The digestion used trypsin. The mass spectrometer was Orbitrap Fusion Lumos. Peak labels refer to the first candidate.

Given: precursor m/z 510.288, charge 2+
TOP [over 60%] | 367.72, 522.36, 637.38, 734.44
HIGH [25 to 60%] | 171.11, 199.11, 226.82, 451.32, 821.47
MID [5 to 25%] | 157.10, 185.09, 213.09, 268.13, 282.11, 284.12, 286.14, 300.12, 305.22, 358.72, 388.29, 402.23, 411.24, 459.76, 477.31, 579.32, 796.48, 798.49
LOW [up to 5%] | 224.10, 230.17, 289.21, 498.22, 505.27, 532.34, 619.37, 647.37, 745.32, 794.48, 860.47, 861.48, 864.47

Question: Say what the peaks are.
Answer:
367.72 y4++
734.44 y4+
522.36 y2+
637.38 y3+
451.32 y1+
199.11 b2+
821.47 y5+
171.11 a2+
185.09 int. PS
286.14 b3+
213.09 int. PD
411.24 y5++
268.13 b3-H2O+
300.12 int. SPD
157.10 int. PS-CO
402.23 y5-H2O++
459.76 y6++
305.22 intact tag
282.11 int. SPD-H2O
284.12 int. PDA
358.72 y4-H2O++
619.37 y3-H2O+
498.22 b5+

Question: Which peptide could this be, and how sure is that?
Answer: TPSPDAK[TMTpro], probability 99%

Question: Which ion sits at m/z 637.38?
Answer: The ion at m/z 637.38 is y3+, corresponding to the last 3 residues (DAK), charge 1+.